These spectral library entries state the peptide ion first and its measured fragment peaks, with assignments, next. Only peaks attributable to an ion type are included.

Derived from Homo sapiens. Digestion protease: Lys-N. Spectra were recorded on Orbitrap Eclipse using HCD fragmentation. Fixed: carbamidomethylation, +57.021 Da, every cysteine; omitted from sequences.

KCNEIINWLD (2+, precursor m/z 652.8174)
159.0910	100	immonium W
228.1338	5	int. IN
247.1291	13	y2
273.1336	10	int. NW-28
275.0801	3	int. CN
301.1283	6	int. NW
414.2091	7	int. INW
517.2034	7	int. CNEI
532.2221	6	b4
628.2803	8	b5-17
645.2979	28	b5
730.3916	5	a6
741.3557	4	b6-17
758.3840	29	b6
855.3953	19	b7-17
872.4250	48	b7
1030.5151	6	a8
1041.4928	9	b8-17
1058.5043	25	b8
Certainty: probable, 90%
Also possible: KCQEVINWLD [outside chance, 10%]

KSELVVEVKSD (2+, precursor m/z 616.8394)
216.1326	45	b2
221.0771	52	y2
279.1697	66	b5^2+
328.1877	37	int. VVE
349.1700	93	y3
448.2378	64	y4
458.2595	36	b4
541.8043	55	b10-17^2+
557.3294	63	b5
577.2856	44	y5
608.3289	54	p-17^2+
656.3934	43	b6
785.4371	100	b7
884.5049	97	b8
1104.5835	46	y10
Certainty: secure, 99%